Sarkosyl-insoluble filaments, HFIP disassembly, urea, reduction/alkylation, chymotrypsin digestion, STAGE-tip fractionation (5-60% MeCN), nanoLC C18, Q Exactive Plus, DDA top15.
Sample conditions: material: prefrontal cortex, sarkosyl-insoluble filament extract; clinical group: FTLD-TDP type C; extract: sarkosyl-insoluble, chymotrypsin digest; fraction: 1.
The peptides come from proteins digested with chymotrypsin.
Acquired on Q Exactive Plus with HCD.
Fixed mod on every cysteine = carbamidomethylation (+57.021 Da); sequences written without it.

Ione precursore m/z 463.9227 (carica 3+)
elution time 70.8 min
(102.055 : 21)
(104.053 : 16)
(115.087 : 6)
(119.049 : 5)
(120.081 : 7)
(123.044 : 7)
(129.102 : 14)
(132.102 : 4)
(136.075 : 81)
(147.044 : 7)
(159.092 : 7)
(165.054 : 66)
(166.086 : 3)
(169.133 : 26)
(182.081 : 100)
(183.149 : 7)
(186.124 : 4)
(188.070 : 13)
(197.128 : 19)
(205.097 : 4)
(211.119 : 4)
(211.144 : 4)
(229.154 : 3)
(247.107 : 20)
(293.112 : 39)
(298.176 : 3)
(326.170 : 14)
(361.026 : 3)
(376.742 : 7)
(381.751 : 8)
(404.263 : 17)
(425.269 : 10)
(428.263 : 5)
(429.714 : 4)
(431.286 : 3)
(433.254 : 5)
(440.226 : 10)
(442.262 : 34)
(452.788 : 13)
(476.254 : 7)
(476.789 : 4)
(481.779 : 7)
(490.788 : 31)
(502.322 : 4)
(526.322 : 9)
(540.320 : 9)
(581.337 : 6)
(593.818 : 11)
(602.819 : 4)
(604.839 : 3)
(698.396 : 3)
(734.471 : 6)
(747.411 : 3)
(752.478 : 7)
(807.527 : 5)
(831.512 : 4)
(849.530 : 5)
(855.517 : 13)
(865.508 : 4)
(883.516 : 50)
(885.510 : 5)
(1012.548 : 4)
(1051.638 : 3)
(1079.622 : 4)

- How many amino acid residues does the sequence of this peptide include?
  Peptide length = 12 residues.

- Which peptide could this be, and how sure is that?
  GKLRPISMPVEY
Confidence: near certain, 99%

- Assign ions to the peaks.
  182.081 y1 | 136.075 imm(Y) | 883.516 b8 | 293.112 y2-H2O | 442.262 b8^2+ | 490.788 b9^2+ | 169.133 internal-PV-CO | 102.055 imm(E) | 197.128 internal-PV | 104.053 imm(M) | 326.170 internal-PVE | 855.517 a8 | 593.818 y10-H2O^2+ | 540.320 b10^2+ | 481.779 b9-H2O^2+ | 376.742 b7^2+ | 752.478 b7 | 183.149 internal-PI-CO | 734.471 b7-H2O | 433.254 b8-H2O^2+ | 602.819 y10^2+ | 1079.622 b10 | 186.124 b2 | 211.144 internal-PI | 865.508 b8-H2O | 1051.638 a10 | 298.176 internal-PIS | 604.839 b11^2+

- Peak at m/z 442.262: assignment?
  The ion b8^2+ accounts for m/z 442.262: the first 8 residues (GKLRPISM), charge 2+.

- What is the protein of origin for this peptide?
  Connector enhancer of kinase suppressor of ras 2 (CNKSR2, Q8WXI2), residues 435 to 446.

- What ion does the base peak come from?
  It is y1 at m/z 182.081: the last residue (Y), charge 1+.

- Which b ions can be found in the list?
  b2, b7, b8, b9, b10 and b11.